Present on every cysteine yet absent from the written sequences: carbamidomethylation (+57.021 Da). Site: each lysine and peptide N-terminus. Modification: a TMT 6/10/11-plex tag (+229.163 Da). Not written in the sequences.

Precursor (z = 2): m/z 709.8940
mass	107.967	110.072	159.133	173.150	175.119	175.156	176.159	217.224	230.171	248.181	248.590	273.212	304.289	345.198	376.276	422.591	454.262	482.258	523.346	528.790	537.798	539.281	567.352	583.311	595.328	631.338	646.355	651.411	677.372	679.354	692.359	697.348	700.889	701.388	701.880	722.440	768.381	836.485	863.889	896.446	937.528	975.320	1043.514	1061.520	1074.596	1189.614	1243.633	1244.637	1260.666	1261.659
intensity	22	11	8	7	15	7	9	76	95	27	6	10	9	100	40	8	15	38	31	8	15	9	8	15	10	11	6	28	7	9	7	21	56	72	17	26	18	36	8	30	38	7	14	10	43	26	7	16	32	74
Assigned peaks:
  345.198 b1
  230.171 cleaved tag
  701.388 p-NH3++
  700.889 p-H2O++
  1074.596 y7
  376.276 y1
  482.258 b2
  937.528 y6
  836.485 y5
  523.346 y2
  896.446 b6
  651.411 y3
  722.440 y4
  697.348 b4
  768.381 b5
  583.311 b3
  537.798 y7++
  454.262 a2
  1043.514 b7
  110.072 Imm-H
  528.790 y7-H2O++
Ranked matches: {"DHTNAQFK": 0.99}
Modified residues: only the fixed ones
Elemental formula: C57[13C]8H101N15[15N]2O18
Matched intensity: 62%
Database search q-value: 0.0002
Observed mass: 1417.773 Da
Stretches of unproven order: none

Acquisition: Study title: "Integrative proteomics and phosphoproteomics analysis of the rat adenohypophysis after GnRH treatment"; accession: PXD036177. The sample material stems from Rattus norvegicus. Sample conditions: material: adenohypophysis; multiplexed conditions: negative control and GnRH (gonadorelin) treated. The enzyme used for digestion was trypsin. Instrument and fragmentation method: Q Exactive HF, HCD.